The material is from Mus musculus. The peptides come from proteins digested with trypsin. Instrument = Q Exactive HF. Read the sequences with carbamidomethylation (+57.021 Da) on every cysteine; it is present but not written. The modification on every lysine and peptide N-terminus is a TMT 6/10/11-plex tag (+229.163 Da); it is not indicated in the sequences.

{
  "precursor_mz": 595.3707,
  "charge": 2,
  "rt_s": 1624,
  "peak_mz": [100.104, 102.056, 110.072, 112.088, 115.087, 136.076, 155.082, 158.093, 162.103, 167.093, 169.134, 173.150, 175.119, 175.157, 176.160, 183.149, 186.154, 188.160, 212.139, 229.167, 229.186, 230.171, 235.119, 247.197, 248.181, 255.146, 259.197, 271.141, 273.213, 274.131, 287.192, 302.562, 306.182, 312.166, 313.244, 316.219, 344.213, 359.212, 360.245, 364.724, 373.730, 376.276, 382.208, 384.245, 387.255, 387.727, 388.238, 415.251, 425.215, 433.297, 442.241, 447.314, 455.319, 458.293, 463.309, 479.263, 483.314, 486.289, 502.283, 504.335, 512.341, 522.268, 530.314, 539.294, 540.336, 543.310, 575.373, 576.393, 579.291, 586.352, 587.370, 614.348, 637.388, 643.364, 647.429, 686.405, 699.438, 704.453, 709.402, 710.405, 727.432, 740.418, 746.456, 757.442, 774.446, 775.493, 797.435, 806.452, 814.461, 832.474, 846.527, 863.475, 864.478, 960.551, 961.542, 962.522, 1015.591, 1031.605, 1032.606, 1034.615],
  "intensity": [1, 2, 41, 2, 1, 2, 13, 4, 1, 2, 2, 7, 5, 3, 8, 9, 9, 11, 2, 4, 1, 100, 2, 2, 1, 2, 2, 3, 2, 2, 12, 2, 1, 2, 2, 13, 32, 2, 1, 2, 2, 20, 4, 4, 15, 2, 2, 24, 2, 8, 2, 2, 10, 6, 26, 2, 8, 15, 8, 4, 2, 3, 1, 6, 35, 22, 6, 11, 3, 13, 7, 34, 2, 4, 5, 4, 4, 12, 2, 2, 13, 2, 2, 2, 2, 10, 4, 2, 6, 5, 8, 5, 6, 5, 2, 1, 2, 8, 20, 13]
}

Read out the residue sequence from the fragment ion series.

The uncharged mass of the precursor at m/z 595.3707 (2+) is 1188.727 Da.

y series read C-terminus first; origin at water plus a proton (19.018):
y1 376.276: +357.258 = K(+229.16)
y2 463.309: +87.033 = S
y3 576.393: +113.084 = L/I
y4 647.429: +71.036 = A
y5 704.453: +57.024 = G
y6 775.493: +71.040 = A
y7 846.527: +71.034 = A
Intact peptide (MH+) less the final y ion: 343.21 = N with the terminal +229.16

Start at 1.007 (a proton) and follow the b series from the N-terminus:
b1 344.213: +343.206 = N with the terminal +229.16
b2 415.251: +71.038 = A
b3 486.289: +71.038 = A
b4 543.310: +57.021 = G
b5 614.348: +71.038 = A
b6 727.432: +113.084 = L/I
b7 814.461: +87.029 = S
Difference between MH+ less water and the last b ion: 357.26 = K(+229.16)

For the matched peptide, NAAGAISK, the calculated mass is 1188.723 Da. Note that the steps do not separate L from I.

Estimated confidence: 0.99
Annotation:
tag ion 230.171
int AAGA 271.141
a1 316.219
b1 344.213
y1 376.276
a2 387.255
b2 415.251
a3 458.293
y2 463.309
b3 486.289
b4 543.310
y3 576.393
a5 586.352
b5 614.348
y4 647.429
a6 699.438
y5 704.453
b6-17 710.405
b6 727.432
y6 775.493
b7-17 797.435
b7 814.461
y7 846.527